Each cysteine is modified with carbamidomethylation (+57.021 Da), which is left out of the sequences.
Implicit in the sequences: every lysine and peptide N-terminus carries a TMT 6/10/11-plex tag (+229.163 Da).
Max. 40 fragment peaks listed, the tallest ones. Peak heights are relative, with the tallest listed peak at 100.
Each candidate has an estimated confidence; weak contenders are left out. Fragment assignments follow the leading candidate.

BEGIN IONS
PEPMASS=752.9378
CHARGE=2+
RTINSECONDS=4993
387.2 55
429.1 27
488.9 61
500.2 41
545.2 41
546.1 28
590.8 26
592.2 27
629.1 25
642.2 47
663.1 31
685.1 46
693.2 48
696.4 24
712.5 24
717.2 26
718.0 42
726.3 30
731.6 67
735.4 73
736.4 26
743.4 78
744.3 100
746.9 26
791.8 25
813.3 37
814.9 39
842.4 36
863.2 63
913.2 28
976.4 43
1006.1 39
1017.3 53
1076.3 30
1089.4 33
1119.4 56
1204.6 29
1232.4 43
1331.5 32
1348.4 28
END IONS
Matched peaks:
642.2: y6
842.4: y8
913.2: y9
1076.3: y10
1204.6: y11
429.1: b2
592.2: b3
663.1: b4
863.2: b6
976.4: b7
1089.4: b8
717.2: b5-NH3
743.4: prec-H2O²⁺
Proposed sequence: AQYAAELLAAVR (very high, 99%)
Modifications: only the fixed ones | Molecular formula: C65[13C]4H114N17[15N]O19 | Calculated mass: 1503.8612 Da | Precursor error: -0.1 ppm | Share of listed intensity explained: 30% | Cleavages seen: 7 of 11 | Species: Mus musculus | Observed mass: 1503.861 Da | Residues whose order the peaks leave open: A5-E6, A9-R12

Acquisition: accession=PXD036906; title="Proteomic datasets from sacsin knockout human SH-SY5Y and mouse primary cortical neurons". Organism of origin: Mus musculus. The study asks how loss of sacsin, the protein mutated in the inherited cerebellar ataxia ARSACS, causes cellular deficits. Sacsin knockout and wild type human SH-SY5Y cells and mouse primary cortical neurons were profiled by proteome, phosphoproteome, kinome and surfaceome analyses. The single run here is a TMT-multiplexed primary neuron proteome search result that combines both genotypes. Proteins were digested with trypsin. These are CID spectra. The fragment scans are low resolution (about ±0.5 m/z).